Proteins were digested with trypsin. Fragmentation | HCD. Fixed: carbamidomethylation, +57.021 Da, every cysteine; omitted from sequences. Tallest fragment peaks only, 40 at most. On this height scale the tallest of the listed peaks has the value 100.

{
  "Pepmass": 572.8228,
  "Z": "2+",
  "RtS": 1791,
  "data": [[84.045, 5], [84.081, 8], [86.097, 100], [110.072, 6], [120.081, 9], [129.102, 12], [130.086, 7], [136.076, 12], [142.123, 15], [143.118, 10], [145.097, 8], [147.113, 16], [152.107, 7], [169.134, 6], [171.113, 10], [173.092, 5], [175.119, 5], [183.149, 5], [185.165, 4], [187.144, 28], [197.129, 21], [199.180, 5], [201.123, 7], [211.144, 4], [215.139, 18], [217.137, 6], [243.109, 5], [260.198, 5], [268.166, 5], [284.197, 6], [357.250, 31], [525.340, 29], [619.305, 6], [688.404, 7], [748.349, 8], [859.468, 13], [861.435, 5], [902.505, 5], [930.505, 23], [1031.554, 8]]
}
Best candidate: LTAGNYPAPLK (near certain, 99%)
Formula: C53H85N13O15
Calculated monoisotopic mass: 1143.6288 Da
Intensity explained: 75%
Cleavages seen: 8 of 10
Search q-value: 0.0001
Interpreted peaks:
ion	m/z
y(1)	147.113
y(2)	260.198
y(3)	357.250
y(5)	525.340
y(6)	688.404
y(8)	859.468
y(9)	930.505
y(10)	1031.554
b(2)	215.139
y(1)-H2O	129.102
y(1)-NH3	130.086
b(2)-H2O	197.129
b(3)-H2O	268.166
a(2)	187.144
TA-CO internal	145.097
TA internal	173.092
PL-CO internal	183.149
PL internal	211.144
AGN internal	243.109
imm. K-NH3	84.081
imm. L/I	86.097
imm. Y	136.076
Further peaks fit a co-eluting peptide: GILLEGTDAQK, 2+, precursor 572.81. Ions: b(2) 171.113, b(3) 284.197, y(6) 619.305, y(7) 748.349, y(8) 861.435